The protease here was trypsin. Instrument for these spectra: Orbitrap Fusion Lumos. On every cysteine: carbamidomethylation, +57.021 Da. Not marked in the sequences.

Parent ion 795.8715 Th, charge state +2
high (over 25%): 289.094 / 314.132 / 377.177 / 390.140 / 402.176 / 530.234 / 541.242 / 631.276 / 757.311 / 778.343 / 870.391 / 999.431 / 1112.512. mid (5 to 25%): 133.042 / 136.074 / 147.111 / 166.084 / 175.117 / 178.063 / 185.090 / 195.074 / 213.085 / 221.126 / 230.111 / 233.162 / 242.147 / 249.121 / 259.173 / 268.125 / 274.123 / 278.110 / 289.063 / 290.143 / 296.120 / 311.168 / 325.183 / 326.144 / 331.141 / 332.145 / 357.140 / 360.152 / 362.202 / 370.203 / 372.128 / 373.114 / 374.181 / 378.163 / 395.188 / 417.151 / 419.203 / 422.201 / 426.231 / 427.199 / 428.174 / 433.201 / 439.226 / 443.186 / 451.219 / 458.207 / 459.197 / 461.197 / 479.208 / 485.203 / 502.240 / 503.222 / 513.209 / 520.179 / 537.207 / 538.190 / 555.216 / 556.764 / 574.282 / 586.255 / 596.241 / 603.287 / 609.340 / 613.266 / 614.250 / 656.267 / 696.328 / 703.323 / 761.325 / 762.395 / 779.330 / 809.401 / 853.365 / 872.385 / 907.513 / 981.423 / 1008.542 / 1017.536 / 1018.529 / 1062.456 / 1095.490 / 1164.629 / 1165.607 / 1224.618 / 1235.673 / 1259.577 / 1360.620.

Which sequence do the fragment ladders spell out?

The precursor ion (m/z 795.8715, charge 2+) has a neutral mass of 1589.728 Da.

Starting from water plus a proton (19.018), the y series reads from the C-terminus:
y1 175.117: +156.099 = R
y2 290.143: +115.026 = D
y3 427.199: +137.056 = H
y4 541.242: +114.043 = N
y5 656.267: +115.025 = D
y6 757.311: +101.044 = T
y7 870.391: +113.080 = L/I
y8 999.431: +129.040 = E
y9 1112.512: +113.081 = L/I
y10 1259.577: +147.065 = F
y11 1360.620: +101.043 = T
Subtract the last y ion from the whole peptide (MH+): 230.12 = perhaps M + V (order unknown)

b series, N-terminal end first, starting from the mass of a proton (1.007):
b? 332.145: +331.138 = a gap of unknown composition
b? 479.208: +147.063 = F

So far the sequence reads {230.12}TFLELTDNHDR, with masses in place of the unread parts. Read L as L or I.

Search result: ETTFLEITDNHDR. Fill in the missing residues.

230.12 = ET (calculated 230.090)
Total: 1589.732 Da calculated, 1589.728 Da from the precursor.

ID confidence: confident
Interpreted peaks: y1 at 175.117 | y2 at 290.143 | y3 at 427.199 | y4 at 541.242 | y5 at 656.267 | y6 at 757.311 | y7 at 870.391 | y8 at 999.431 | y9 at 1112.512 | y9++ at 556.764 | y10 at 1259.577 | y11 at 1360.620 | b3 at 332.145 | b4 at 479.208 | y7-NH3 at 853.365 | y8-H2O at 981.423 | y9-NH3 at 1095.490 | b2-H2O at 213.085 | b3-H2O at 314.132 | b4-H2O at 461.197 | b5-H2O at 574.282 | b6-H2O at 703.323 | int(TFL) at 362.202